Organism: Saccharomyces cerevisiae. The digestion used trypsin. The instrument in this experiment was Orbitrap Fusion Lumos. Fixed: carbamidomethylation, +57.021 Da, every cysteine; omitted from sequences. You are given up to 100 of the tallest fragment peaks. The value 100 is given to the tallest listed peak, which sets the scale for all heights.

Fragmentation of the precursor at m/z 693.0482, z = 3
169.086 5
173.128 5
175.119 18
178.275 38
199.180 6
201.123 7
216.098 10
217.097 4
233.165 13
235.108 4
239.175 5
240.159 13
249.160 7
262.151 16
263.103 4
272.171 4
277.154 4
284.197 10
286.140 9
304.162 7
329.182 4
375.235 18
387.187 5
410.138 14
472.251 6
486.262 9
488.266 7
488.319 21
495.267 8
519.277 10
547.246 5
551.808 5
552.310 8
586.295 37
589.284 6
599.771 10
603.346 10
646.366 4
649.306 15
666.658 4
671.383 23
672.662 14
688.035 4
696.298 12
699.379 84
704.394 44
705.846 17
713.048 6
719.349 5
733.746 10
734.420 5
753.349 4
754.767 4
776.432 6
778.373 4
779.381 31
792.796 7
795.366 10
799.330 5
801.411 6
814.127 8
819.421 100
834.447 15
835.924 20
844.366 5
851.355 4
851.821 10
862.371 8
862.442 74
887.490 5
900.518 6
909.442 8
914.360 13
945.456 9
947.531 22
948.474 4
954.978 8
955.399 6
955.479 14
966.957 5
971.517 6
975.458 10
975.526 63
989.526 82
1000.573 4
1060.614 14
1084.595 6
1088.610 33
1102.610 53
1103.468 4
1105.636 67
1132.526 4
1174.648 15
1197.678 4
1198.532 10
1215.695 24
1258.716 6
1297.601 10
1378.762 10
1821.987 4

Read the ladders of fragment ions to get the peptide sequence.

From precursor m/z 693.0482 and charge 3+, the neutral mass comes to 2076.123 Da.

The y series is read from the C-terminus and starts from water plus a proton (19.018):
y1 175.119: +156.101 = R
y2 262.151: +87.032 = S
y3 375.235: +113.084 = L/I
y4 488.319: +113.084 = L/I
y5 603.346: +115.027 = D
y6 704.394: +101.048 = T
y7 819.421: +115.027 = D
y? 989.526: +170.105 = maybe A + V, or G + L/I; order not shown
y? 1102.610: +113.084 = L/I
y? 1215.695: +113.085 = L/I
y? 1378.762: +163.067 = Y
Last y -> MH+ (whole peptide): 698.37 = an unresolved gap

In the b series, reading runs from the N-terminus and begins at a proton (1.007):
b? 472.251: +471.244 = an unresolved gap
b? 586.295: +114.044 = N
b? 699.379: +113.084 = L/I
b? 862.442: +163.063 = Y
b? 975.526: +113.084 = L/I
b? 1088.610: +113.084 = L/I
b? 1258.716: +170.106 = maybe A + V, or G + L/I; order not shown

Putting the steps together: [471.244 Da]NLYLL[170.106 Da]DTDLLSR. This is not a full sequence. Each L may be isoleucine.

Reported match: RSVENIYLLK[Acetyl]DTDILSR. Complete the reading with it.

- RSVE: calculated 471.244, observed 471.244
- K[Acetyl]: calculated 170.106, observed 170.106
The peptide's calculated mass is 2076.122 Da.

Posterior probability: 0.90
Annotated peaks:
mz,ion
173.128,int. LS-CO
175.119,y(1)
201.123,int. LS
249.160,int. IY-CO
262.151,y(2)
277.154,int. IY
284.197,int. LK[Acetyl]
286.140,int. K[Acetyl]D
375.235,y(3)
387.187,int. K[Acetyl]DT
472.251,b(4)
486.262,y(8)-H2O++
488.266,b(8)++
488.319,y(4)
495.267,y(8)++
551.808,y(9)++
586.295,b(5)
603.346,y(5)
671.383,a(6)
699.379,b(6)
704.394,y(6)
801.411,y(7)-H2O
819.421,y(7)
834.447,a(7)
862.442,b(7)
947.531,a(8)
971.517,y(8)-H2O
975.526,b(8)
989.526,y(8)
1060.614,a(9)
1084.595,y(9)-H2O
1088.610,b(9)
1102.610,y(9)
1197.678,y(10)-H2O
1215.695,y(10)
1258.716,b(10)
1378.762,y(11)